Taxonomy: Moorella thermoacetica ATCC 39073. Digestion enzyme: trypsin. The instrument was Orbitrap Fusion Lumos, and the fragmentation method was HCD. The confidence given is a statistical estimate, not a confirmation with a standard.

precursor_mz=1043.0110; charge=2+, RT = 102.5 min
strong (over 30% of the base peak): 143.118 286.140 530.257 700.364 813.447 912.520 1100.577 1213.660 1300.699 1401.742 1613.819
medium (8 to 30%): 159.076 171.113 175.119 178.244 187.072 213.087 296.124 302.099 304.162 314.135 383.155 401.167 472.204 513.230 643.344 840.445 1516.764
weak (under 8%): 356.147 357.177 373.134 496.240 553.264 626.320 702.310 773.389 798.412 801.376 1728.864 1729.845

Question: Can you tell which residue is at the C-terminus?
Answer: Residue: arginine (R).

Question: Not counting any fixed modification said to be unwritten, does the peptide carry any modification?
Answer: No modification to report.

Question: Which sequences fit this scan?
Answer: AVDADPDTSLGMVLGLPEER (secure)

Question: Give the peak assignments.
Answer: y1 +R = 175.119, y2 +E = 304.162, y4 +PE = 530.257, y5 +L = 643.344, y6 +G = 700.364, y7 +L = 813.447, y8 +V = 912.520, y10 +GM = 1100.577, y11 +L = 1213.660, y12 +S = 1300.699, y13 +T = 1401.742, y14 +D = 1516.764, y15 +P = 1613.819, y16 +D = 1728.864, b2 +AV = 171.113, b3 +D = 286.140, b4 +A = 357.177, b5 +D = 472.204, y4-NH3 = 513.230, y5-NH3 = 626.320, y15-H2O²⁺ = 798.412, a2 = 143.118, int. DA-CO = 159.076, int. DA = 187.072, int. DP = 213.087, int. PDT-H2O = 296.124, int. DAD = 302.099, int. PDT = 314.135, int. PEE = 356.147, int. VDAD = 401.167

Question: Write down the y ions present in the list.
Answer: y1, y2, y4, y5, y6, y7, y8, y10, y11, y12, y13, y14, y15 and y16.

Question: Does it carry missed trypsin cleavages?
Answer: There are none.

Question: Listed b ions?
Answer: b2, b3, b4 and b5.

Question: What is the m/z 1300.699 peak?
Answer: m/z 1300.699 is assigned as y12, that is, the last 12 residues (SLGMVLGLPEER), charge 1+.